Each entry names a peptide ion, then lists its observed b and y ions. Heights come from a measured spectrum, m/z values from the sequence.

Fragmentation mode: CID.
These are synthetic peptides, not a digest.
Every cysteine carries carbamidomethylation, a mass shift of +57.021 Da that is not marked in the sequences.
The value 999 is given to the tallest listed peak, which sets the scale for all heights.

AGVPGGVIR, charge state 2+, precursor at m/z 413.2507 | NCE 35
299.687: 999 y6²⁺
598.367: 625 y6
228.134: 224 b3
349.221: 94 y7²⁺
501.314: 35 y5
444.293: 14 y4
288.203: 13 y2
325.187: 13 b4
538.298: 12 b7
382.208: 10 b5
175.119: 6 y1
651.382: 6 b8
697.436: 6 y7
387.271: 3 y3
439.230: 2 b6
754.457: 1 y8
251.161: 1 y5²⁺
222.650: 1 y4²⁺

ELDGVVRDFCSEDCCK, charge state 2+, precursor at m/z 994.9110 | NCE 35
816.334: 999 y13²⁺
1522.648: 185 b13
467.174: 152 y3
1105.375: 134 y8
884.447: 121 b8
930.390: 115 y15²⁺
1407.621: 87 b12
582.201: 84 y4
873.848: 61 y14²⁺
798.276: 59 y6
1191.546: 51 b10
1220.402: 45 y9
958.306: 42 y7
1031.516: 40 b9
1376.503: 36 y10
769.420: 34 b7
711.244: 25 y5
738.289: 24 y11²⁺
1682.678: 22 b14
1475.571: 22 y11
1278.578: 22 b11
787.823: 18 y12²⁺
1842.709: 18 b15
307.143: 17 y2
921.858: 15 b15²⁺
761.828: 14 b13²⁺
688.755: 8 y10²⁺
613.319: 7 b6
514.251: 7 b5
596.277: 4 b10²⁺
1574.640: 4 y12
704.314: 3 b12²⁺
1631.661: 2 y13
516.261: 2 b9²⁺
415.182: 2 b4
553.191: 2 y8²⁺
610.704: 1 y9²⁺
841.843: 1 b14²⁺
1746.688: 1 y14
358.161: 1 b3
1859.772: 1 y15

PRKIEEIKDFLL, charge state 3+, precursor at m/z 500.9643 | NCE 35
685.396: 999 b11²⁺
628.854: 250 b10²⁺
555.319: 131 b9²⁺
433.758: 90 b7²⁺
866.509: 60 b7
377.216: 41 b6²⁺
495.340: 40 b4
635.376: 35 y5
312.695: 28 b5²⁺
245.186: 25 y2
624.366: 24 y10²⁺
624.383: 24 b5
748.460: 19 y6
877.503: 19 y7
254.161: 15 b2
382.256: 14 b3
753.425: 12 b6
994.604: 9 b8
560.318: 5 y9²⁺
702.417: 3 y11²⁺
248.174: 3 b4²⁺
374.734: 2 y6²⁺
1006.546: 2 y8
1109.631: 1 b9
507.281: 1 y4
1256.700: 1 b10

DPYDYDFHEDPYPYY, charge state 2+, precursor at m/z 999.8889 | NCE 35
1557.580: 999 b12
909.352: 516 b14²⁺
442.197: 485 y3
1297.464: 361 b10
1345.537: 172 y10
702.313: 168 y5
1182.438: 116 b9
827.820: 111 b13²⁺
942.375: 97 y14²⁺
1508.600: 93 y11
654.241: 92 b5
779.294: 85 b12²⁺
1230.510: 85 y9
1083.442: 84 y8
893.849: 80 y13²⁺
817.340: 77 y6
1623.627: 73 y12
769.268: 71 b6
491.177: 56 b4
916.336: 54 b7
376.150: 45 b3
946.383: 45 y7
345.145: 44 y2
605.261: 41 y4
1053.395: 35 b8
1394.517: 33 b11
754.804: 27 y11²⁺
812.317: 23 y12²⁺
649.236: 22 b10²⁺
697.762: 17 b11²⁺
1786.691: 13 y13
673.272: 12 y10²⁺
1817.697: 8 b14
542.225: 6 y8²⁺
527.201: 3 b8²⁺
1654.633: 3 b13

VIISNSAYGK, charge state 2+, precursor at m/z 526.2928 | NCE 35
839.426: 999 y8
420.217: 407 y8²⁺
726.342: 349 y7
213.160: 252 b2
639.310: 183 y6
413.276: 92 b4
326.244: 63 b3
476.759: 59 y9²⁺
367.198: 49 y3
848.451: 39 b8
204.134: 32 y2
438.235: 23 y4
905.473: 21 b9
952.510: 15 y9
685.388: 12 b7
614.351: 8 b6
263.137: 5 y5²⁺
320.158: 4 y6²⁺

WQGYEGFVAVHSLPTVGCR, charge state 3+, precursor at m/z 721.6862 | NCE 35
924.957: 999 y17²⁺
689.340: 177 y6
814.914: 90 y15²⁺
750.393: 86 y14²⁺
315.145: 75 b2
896.446: 63 y16²⁺
648.348: 42 y12²⁺
889.456: 39 y8
598.814: 33 y11²⁺
513.761: 27 y9²⁺
737.859: 25 b13²⁺
345.174: 25 y6²⁺
802.424: 24 y7
637.801: 23 b11²⁺
1026.515: 17 y9
392.171: 16 y3
967.431: 14 b8
563.295: 14 y10²⁺
491.239: 14 y4
681.317: 13 b12²⁺
592.287: 13 y5
445.232: 12 y8²⁺
836.910: 11 b15²⁺
994.970: 10 b18²⁺
535.230: 10 b4
868.362: 10 b7
372.167: 8 b3
1196.620: 8 y11
914.954: 6 b17²⁺
1137.536: 6 b10
1125.583: 5 y10
1295.689: 5 y12
786.386: 5 b14²⁺
1474.711: 4 b13
401.716: 3 y7²⁺
335.150: 3 y2
1274.595: 2 b11
246.123: 2 y4²⁺
1442.757: 1 y13

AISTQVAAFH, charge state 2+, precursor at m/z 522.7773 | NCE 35
860.426: 999 y8
672.346: 556 y6
430.717: 479 y8²⁺
445.219: 399 y4
544.288: 371 y5
773.394: 254 y7
374.182: 239 y3
487.259: 194 y9²⁺
185.128: 187 b2
501.267: 161 b5
600.335: 134 b6
671.372: 126 b7
336.677: 112 y6²⁺
272.160: 82 b3
303.145: 81 y2
373.208: 61 b4
387.201: 44 y7²⁺
889.478: 44 b9
742.409: 44 b8
156.077: 42 y1